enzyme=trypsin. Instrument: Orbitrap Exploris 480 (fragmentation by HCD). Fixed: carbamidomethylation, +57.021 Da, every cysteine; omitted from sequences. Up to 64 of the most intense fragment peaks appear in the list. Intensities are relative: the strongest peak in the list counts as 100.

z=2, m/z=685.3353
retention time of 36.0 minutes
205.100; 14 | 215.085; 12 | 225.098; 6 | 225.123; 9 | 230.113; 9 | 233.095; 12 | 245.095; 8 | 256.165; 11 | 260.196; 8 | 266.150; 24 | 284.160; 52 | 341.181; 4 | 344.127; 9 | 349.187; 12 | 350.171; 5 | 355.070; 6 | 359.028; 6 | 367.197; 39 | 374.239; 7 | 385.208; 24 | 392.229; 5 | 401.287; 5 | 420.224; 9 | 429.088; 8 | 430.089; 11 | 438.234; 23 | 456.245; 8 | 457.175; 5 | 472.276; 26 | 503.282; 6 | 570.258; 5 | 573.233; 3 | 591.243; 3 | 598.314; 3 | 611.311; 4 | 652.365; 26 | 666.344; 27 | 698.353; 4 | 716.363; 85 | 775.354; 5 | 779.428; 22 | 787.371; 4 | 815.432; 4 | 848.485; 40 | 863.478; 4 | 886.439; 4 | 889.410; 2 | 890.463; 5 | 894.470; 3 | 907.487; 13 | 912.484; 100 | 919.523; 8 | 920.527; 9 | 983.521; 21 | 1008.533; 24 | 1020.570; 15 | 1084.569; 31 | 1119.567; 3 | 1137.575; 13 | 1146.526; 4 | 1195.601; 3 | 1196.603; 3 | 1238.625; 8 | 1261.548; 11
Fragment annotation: 260.196 y2 +IK | 374.239 y3 +N | 503.282 y4 +E | 666.344 y5 +Y | 779.428 y6 +I | 907.487 y7 +Q | 1008.533 y8 +T | 1137.575 y9 +E | 1238.625 y10 +T | 233.095 b2 +MT | 591.243 b5 +ETQ | 890.463 y7-NH3 | 1119.567 y9-H2O | 215.085 b2-H2O | 344.127 b3-H2O | 573.233 b5-H2O | 205.100 a2
Matches: {"MTETQIYENIK": "confident, 99%"}
Modifications: none
Calculated monoisotopic mass: 1368.6595 Da
Error: -2.5 ppm
Share of listed intensity explained: 21%
Bond coverage: 9 of 10
Precursor neutral mass: 1368.656 Da
Order not fixed by the main ion series: I10-K11